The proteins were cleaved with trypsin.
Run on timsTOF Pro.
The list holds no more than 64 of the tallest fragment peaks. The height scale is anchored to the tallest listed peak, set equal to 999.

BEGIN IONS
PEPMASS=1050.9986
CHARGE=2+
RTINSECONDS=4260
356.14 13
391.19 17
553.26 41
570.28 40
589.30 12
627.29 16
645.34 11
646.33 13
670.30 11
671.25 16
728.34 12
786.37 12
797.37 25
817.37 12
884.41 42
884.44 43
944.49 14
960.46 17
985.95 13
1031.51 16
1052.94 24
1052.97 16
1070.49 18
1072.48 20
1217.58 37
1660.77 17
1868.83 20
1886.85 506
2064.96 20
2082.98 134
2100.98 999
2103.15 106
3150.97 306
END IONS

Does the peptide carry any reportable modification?
No, nothing to report.

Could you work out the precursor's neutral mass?
The m/z less the proton mass (1.00728), all multiplied by 2, is 2099.983 Da.

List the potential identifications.
LTPEEGTGVFWSGSVYSER [firm]

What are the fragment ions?
int(PEE) = 356.14, y3 = 391.19, b5 = 570.28, b6 = 627.29, b7 = 728.34, y7 = 797.37, y8 = 884.41, b9 = 884.44, y18-NH3²⁺ = 985.95, b10 = 1031.51, y9 = 1070.49, b11 = 1217.58, y15 = 1660.77, y17-H2O = 1868.83, y17 = 1886.85, precursor = 2100.98

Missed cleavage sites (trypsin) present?
Zero missed sites.